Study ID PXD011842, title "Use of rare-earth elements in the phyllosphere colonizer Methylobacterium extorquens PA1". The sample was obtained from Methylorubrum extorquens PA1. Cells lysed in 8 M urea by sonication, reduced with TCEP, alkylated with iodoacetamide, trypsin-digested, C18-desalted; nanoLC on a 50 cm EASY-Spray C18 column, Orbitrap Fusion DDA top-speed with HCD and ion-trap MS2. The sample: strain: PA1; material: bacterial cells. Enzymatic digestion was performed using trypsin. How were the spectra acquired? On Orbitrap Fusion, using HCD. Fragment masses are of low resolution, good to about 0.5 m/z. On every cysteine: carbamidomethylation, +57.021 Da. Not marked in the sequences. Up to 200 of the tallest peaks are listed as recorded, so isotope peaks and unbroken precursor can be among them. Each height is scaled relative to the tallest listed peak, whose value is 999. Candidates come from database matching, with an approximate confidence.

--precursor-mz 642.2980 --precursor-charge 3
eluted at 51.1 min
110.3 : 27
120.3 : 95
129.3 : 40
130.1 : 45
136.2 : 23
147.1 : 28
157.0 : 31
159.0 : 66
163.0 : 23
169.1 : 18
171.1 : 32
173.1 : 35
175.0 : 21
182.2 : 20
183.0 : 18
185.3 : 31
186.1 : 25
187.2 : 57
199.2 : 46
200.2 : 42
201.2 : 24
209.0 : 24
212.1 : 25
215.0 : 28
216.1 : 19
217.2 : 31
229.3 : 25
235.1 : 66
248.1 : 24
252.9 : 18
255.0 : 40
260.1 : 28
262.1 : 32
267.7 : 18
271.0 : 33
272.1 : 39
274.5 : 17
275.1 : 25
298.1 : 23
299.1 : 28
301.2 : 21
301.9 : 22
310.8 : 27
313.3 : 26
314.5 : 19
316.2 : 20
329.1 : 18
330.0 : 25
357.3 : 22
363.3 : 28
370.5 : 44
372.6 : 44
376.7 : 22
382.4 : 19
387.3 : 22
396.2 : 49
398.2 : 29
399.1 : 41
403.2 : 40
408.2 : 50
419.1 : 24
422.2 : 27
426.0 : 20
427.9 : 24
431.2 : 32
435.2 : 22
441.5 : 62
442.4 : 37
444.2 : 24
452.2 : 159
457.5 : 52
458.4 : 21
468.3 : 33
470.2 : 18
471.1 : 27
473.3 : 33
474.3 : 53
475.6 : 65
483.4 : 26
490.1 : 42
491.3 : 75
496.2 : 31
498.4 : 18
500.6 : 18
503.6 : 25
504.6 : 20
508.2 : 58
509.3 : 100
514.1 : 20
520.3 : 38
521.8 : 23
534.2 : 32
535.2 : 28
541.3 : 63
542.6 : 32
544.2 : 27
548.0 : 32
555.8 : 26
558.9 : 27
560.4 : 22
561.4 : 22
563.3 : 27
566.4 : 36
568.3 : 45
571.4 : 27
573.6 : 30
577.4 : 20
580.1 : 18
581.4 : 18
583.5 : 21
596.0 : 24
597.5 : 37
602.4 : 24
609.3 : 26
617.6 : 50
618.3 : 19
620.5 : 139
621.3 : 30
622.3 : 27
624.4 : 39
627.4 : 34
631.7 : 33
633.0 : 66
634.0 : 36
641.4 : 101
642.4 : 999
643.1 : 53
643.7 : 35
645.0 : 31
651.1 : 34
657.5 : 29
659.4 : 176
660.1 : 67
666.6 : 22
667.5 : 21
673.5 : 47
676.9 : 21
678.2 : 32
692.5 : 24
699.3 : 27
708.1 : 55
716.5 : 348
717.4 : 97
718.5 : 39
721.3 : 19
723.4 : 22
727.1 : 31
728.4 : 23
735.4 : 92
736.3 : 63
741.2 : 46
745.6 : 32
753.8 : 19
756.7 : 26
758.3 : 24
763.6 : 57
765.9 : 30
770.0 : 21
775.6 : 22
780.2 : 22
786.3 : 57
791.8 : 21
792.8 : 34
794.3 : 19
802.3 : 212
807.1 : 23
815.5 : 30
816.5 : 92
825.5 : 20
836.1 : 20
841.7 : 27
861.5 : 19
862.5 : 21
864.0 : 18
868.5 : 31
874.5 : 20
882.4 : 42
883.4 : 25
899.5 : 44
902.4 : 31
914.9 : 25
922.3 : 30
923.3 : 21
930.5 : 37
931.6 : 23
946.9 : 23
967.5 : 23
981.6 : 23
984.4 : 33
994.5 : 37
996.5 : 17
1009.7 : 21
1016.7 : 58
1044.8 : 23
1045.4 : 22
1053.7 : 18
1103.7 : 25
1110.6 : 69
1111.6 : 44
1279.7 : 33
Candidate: HAGGEPAN[+0.9840]FLDVGGGASPDR
Confidence: 0.90
PTMs: deamidation on N8
Calculated monoisotopic mass: 1923.8711 Da
Precursor mass error: +0.5 ppm
Intensity explained: 20%
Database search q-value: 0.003
From protein: Succinate--CoA ligase [ADP-forming] subunit beta (mtkA, A0A1S1P402)
Protein positions: 278-297
Stretches of unproven order: H1-G4, P6-A7, G14-A16, P18-R20
Matched peaks:
120.3  F immonium
387.3  y3+
452.2  b5+
474.3  y4+
620.5  b7+
621.3  b7+ 13C
659.4  y7+
716.5  y8+
717.4  y8+ 13C
735.4  b8+
802.3  y16++
815.5  y9+
882.4  b9+
883.4  b9+ 13C
930.5  y10+
931.6  y10+ 13C
1110.6  b11+
1111.6  b11+ 13C